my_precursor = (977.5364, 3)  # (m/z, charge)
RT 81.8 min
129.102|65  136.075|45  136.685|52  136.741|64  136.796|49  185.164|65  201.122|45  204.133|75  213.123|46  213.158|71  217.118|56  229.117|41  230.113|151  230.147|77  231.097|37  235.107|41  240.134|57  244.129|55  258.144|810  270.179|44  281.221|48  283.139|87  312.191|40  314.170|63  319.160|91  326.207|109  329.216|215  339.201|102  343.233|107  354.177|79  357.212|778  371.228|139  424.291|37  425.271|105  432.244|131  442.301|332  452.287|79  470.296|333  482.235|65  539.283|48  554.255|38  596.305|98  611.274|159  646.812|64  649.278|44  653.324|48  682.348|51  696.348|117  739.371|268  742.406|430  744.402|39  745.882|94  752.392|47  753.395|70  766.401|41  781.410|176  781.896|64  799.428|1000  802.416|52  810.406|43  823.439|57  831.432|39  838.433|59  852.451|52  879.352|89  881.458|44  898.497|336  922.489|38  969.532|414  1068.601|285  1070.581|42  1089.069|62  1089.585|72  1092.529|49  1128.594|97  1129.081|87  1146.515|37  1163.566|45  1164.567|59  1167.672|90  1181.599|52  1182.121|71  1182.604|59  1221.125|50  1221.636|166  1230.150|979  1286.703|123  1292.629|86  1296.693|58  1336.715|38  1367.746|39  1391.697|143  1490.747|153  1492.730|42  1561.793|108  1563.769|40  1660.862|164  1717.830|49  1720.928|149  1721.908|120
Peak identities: 204.133 y2 +GK, 319.160 y3 +D, 432.244 y4 +I, 742.406 y8, 799.428 y9 +G, 898.497 y10 +V, 969.532 y11 +A, 1068.601 y12 +V, 1167.672 y13 +V, 1367.746 y15 +AE, 1720.928 y18 +PQQ, 1089.069 y22++, 1230.150 y25++ +PGQ, 258.144 b3 +SGI, 357.212 b4 +V, 470.296 b5 +L, 781.410 b15++, 881.458 b17++ +AE, 129.102 y1-H2O, 852.451 y18-NH3++, 1221.125 y25-H2O++, 1221.636 y25-NH3++, 240.134 b3-H2O, 339.201 b4-H2O, 452.287 b5-H2O, 922.489 b18-NH3++, 230.147 a3, 329.216 a4, 442.301 a5, 185.164 internal IV-CO, 201.122 internal EV-CO, 213.158 internal IV, 229.117 internal EV, 270.179 internal GIV, 283.139 internal PGQ, 354.177 internal PQQ, 482.235 internal PGQAQ, 539.283 internal PGGVID, 554.255 internal PQQAE, 611.274 internal PGQAQE, 653.324 internal PQQAEV
Proposed peptide: SGIVLPGQAQEKPQQAEVVAVGPGGVIDGK via the M+2 peak 0.99
Chemical formula: C128H214N36O42
Calculated mass: 2927.5716 Da
Matched intensity: 65%
Protein: Co-chaperonin GroES (groES, A0ABX6JC23)
Protein positions: 23-52
Precursor neutral mass: 2929.587 Da (M+2 peak)
Order not fixed by the main ion series: S1-I3, P6-Q8, A9-K12, P13-Q15, A16-E17, P23-V26, G29-K30

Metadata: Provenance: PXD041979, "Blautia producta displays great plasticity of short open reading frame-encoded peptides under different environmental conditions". organism=Blautia producta ATCC 27340 = DSM 2950. The digestion used trypsin. Tandem mass spectra were obtained by HCD.